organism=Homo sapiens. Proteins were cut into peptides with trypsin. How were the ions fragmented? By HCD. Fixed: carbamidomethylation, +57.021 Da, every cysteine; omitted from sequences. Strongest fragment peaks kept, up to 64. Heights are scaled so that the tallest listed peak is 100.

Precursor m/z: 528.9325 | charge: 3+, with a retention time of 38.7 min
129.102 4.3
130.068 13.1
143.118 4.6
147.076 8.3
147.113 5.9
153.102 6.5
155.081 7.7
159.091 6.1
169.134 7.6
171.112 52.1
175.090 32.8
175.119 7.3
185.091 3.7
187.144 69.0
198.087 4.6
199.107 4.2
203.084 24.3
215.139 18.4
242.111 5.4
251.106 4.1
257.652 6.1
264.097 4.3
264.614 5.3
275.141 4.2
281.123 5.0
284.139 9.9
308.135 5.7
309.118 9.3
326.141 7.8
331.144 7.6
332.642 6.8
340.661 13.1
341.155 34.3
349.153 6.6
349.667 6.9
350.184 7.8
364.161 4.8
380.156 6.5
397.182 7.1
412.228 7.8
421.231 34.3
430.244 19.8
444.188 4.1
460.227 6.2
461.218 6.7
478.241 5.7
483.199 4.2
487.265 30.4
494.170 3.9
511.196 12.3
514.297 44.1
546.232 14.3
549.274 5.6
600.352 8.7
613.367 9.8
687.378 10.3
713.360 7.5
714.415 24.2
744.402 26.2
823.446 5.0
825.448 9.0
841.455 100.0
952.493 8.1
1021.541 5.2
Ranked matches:
1) MAQTNPTPGSLGPWK (99%)
Elemental formula: C70H109N19O21S
Calculated monoisotopic mass: 1583.7766 Da
Mass error: -0.6 ppm
Order not shown by the fragments: M1-A2, T4-N5, P6-T7, P13-W14
Fragment annotation: y(1) 147.11, y(3) 430.24, y(4) 487.27, y(5) 600.35, y(6) 687.38, y(7) 744.40, y(8) 841.46, y(8)++ 421.23, b(2) 203.08, b(3) 331.14, b(5) 546.23, y(1)-H2O 129.10, y(8)-H2O 823.45, y(8)-H2O++ 412.23, y(10)-H2O 1021.54, a(2) 175.09, int(PGS) 242.11, immonium W 159.09